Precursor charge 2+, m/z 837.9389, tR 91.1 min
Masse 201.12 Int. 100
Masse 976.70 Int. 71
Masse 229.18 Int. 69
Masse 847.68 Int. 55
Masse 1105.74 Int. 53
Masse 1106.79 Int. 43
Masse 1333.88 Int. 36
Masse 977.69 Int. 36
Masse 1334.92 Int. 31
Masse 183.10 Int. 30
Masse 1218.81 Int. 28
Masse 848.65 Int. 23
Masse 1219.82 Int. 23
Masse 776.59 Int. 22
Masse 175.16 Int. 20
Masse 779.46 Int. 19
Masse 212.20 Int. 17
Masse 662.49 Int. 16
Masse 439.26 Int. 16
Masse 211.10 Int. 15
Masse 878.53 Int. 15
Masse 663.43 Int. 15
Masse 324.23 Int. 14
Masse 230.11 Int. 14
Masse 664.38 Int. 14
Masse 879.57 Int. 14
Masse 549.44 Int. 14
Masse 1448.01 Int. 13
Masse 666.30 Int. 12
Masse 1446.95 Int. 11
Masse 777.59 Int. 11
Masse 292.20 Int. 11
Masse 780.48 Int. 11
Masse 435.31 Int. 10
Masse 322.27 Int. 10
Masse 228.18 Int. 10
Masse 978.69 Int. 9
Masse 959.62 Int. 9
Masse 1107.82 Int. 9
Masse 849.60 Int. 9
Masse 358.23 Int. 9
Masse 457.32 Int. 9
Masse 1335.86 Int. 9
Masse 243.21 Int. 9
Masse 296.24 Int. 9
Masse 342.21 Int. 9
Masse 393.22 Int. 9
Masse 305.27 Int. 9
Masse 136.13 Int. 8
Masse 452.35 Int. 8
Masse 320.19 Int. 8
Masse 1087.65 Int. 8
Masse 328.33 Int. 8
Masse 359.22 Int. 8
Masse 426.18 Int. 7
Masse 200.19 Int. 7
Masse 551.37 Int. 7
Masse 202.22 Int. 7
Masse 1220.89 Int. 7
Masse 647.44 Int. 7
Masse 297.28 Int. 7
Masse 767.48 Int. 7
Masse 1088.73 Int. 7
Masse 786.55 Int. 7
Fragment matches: a2 201.12 | b2-H2O or y2-H2O 211.10 | b2 or y2 229.18 | y3 342.21 | b4-H2O 452.35 | y4 457.32 | y9-H2O 959.62 | y9 977.69 | y9 isotope 978.69 | b11 1218.81 | b11 isotope 1219.82 | b12 1333.88 | b12 isotope 1334.92 | y13 or b13 1446.95
Likeliest peptide: LDKLNNQSFGTDLPL, 0.75
Measured neutral mass: 1673.863 Da

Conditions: Digestion enzyme: trypsin. Ions fragmented via HCD. Low-resolution MS/MS; allow 0.5 m/z on fragment masses.